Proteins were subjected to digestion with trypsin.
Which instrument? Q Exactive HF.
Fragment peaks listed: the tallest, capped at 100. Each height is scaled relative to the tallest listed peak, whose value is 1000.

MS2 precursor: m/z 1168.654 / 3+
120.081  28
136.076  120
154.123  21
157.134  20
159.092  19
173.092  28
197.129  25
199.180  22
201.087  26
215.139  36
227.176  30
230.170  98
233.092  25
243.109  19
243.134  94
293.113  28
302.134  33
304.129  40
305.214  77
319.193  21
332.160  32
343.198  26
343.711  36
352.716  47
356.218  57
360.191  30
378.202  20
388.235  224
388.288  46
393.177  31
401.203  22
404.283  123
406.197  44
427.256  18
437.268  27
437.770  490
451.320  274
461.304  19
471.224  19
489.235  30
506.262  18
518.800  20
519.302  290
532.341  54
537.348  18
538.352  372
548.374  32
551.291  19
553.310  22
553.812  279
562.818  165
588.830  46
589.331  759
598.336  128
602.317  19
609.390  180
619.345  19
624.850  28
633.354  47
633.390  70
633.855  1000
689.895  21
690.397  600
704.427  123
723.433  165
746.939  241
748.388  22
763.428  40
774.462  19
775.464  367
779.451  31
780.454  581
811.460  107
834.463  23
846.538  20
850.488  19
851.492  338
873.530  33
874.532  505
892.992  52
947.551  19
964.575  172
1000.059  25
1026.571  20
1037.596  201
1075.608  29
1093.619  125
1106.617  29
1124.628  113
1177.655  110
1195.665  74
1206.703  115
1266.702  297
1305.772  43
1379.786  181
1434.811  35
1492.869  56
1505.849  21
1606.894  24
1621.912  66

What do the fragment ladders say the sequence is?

Precursor m/z = 1168.654, charge = 3+, neutral mass = 3502.940 Da.

Reading from the C-terminal end, the y series starts at water plus a proton (19.018):
y1 451.320: +432.302 = K(+304.21)
y2 538.352: +87.032 = S
y3 609.390: +71.038 = A
y4 723.433: +114.043 = N
y5 780.454: +57.021 = G
y6 851.492: +71.038 = A
y7 964.575: +113.083 = L/I
y8 1093.619: +129.044 = E
y9 1206.703: +113.084 = L/I
y10 1305.772: +99.069 = V
y11 1434.811: +129.039 = E
y12 1505.849: +71.038 = A
y13 1606.894: +101.045 = T
From: last y ion; to: whole peptide (MH+); difference: 1897.05 = unidentified residues

Start at 1.007 (a proton) and follow the b series from the N-terminus:
b1 404.283: +403.276 = V with the terminal +304.21
b2 461.304: +57.021 = G
b3 532.341: +71.037 = A
b4 633.390: +101.049 = T
b5 704.427: +71.037 = A
b6 775.464: +71.037 = A
b7 874.532: +99.068 = V
b8 1037.596: +163.064 = Y
b9 1124.628: +87.032 = S
b10 1195.665: +71.037 = A
b11 1266.702: +71.037 = A
b12 1379.786: +113.084 = L/I
b13 1492.869: +113.083 = L/I
b14 1621.912: +129.043 = E

b 1621.912 plus y 1606.894 differs from the neutral mass plus two protons by 276.15 = tentatively L/I + Y, order unknown

The steps fix (+304.21)-VGATAAVYSAALLE[276.15 Da]TAEVLELAGNASK(+304.21), where a mass stands for residues that they leave open. Each L may be isoleucine.

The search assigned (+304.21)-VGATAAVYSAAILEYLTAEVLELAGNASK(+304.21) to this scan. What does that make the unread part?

YL weighs 276.147, for the gap of 276.15.
The peptide's calculated mass is 3502.942 Da.

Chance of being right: 99%
Peak annotations: y1 at 451.320, y2 at 538.352, y3 at 609.390, y4 at 723.433, y5 at 780.454, y6 at 851.492, y7 at 964.575, y8 at 1093.619, y9 at 1206.703, y10 at 1305.772, y11 at 1434.811, y12 at 1505.849, y13 at 1606.894, b1 at 404.283, b2 at 461.304, b3 at 532.341, b4 at 633.390, b5 at 704.427, b6 at 775.464, b7 at 874.532, b8 at 1037.596, b9 at 1124.628, b10 at 1195.665, b11 at 1266.702, b12 at 1379.786, b13 at 1492.869, b14 at 1621.912, y5-NH3 at 763.428, y6-NH3 at 834.463, y7-NH3 at 947.551, y8-H2O at 1075.608, b9-H2O at 1106.617, b10-H2O at 1177.655, a7 at 846.538, int AT at 173.092, int LT-H2O at 197.129, int IL-CO at 199.180, int AE at 201.087, int LT at 215.139, int IL at 227.176, int AGN at 243.109, int LE at 243.134, int EY at 293.113, int TAE at 302.134, int TAAV at 343.198, int ILE at 356.218, int YLT-H2O at 360.191, int YLT at 378.202, int YSAA at 393.177, int TAEV at 401.203, int LEY at 406.197, int AILE at 427.256, imm(Y) at 136.076, tag ion at 305.214